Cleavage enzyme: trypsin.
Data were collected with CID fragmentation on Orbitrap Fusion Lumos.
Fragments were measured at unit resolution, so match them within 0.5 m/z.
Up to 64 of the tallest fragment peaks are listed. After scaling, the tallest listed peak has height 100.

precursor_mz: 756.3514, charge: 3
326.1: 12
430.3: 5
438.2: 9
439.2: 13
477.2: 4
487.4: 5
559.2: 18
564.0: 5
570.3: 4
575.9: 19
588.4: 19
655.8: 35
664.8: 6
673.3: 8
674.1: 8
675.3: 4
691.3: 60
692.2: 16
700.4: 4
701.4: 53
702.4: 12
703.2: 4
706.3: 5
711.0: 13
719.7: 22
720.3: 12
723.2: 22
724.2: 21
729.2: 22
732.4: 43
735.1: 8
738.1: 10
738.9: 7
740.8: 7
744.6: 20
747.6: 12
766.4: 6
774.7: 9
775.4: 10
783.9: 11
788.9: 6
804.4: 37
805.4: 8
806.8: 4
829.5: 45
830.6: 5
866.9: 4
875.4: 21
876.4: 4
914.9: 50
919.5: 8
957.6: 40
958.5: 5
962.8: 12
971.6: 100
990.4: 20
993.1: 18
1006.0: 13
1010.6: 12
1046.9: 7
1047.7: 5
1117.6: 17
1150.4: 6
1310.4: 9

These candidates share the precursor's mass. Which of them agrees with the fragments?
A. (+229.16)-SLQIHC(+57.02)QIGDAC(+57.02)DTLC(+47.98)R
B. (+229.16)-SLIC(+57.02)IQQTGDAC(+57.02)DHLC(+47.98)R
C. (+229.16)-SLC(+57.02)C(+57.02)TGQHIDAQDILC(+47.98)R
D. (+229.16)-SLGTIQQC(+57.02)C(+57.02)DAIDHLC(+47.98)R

Option D. How many b and y ions does each candidate match? 10 for A, 10 for B, 9 for C and 24 for D.

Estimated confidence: 90%
Assigned peaks: 326.1 -> y2, 430.3 -> b2, 439.2 -> y3, 559.2 -> y4-NH3 or b8++, 570.3 -> b4-H2O, 575.9 -> y9++, 588.4 -> b4, 655.8 -> y10++, 673.3 -> y5-H2O, 691.3 -> y5, 692.2 -> y5 isotope, 701.4 -> b5, 702.4 -> b5 isotope, 719.7 -> y11++, 732.4 -> b11++, 783.9 -> y12++, 788.9 -> b12++, 804.4 -> y6, 805.4 -> y6 isotope, 829.5 -> b6, 830.6 -> b6 isotope, 875.4 -> y7, 876.4 -> y7 isotope, 914.9 -> b14++, 919.5 -> y15++, 957.6 -> b7, 958.5 -> b7 isotope, 971.6 -> b15++, 990.4 -> y8, 1046.9 -> b16++, 1117.6 -> b8, 1150.4 -> y9, 1310.4 -> y10